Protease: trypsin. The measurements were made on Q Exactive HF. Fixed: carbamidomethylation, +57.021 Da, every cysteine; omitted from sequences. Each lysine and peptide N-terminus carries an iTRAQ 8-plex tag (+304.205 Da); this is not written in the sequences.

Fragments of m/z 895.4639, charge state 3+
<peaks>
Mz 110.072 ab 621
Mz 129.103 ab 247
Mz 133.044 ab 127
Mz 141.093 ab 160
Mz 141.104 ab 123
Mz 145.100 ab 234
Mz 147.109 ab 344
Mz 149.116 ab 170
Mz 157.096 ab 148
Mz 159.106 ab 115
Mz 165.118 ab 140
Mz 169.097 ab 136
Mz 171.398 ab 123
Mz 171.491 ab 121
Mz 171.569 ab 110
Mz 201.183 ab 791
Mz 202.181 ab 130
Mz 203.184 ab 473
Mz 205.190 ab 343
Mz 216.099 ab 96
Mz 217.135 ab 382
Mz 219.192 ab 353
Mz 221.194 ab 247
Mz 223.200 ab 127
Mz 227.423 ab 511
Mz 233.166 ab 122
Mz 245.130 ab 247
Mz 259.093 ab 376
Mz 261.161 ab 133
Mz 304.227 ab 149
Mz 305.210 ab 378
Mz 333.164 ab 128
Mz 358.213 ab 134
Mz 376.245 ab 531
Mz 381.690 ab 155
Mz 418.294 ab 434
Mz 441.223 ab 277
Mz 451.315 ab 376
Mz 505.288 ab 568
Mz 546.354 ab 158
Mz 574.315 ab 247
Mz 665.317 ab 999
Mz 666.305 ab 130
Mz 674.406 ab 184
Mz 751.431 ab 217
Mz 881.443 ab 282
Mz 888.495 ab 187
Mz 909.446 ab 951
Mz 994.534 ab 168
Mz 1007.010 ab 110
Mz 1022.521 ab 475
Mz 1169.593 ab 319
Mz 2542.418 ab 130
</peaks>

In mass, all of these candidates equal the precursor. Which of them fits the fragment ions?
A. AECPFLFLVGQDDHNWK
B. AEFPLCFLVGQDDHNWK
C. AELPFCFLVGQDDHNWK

Option: A; peptide: AECPFLFLVGQDDHNWK. Number of matched b and y ions: 9 for A, 7 for B and 7 for C.

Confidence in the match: 99%
Assignments: 665.317 (b3) | 909.446 (b5) | 110.072 (H immonium) | 505.288 (b2) | 376.245 (b1) | 1022.521 (b6) | 305.210 (intact tag) | 451.315 (y1) | 1169.593 (b7) | 881.443 (a5) | 751.431 (y3) | 888.495 (y4) | 133.044 (C(cam) immonium)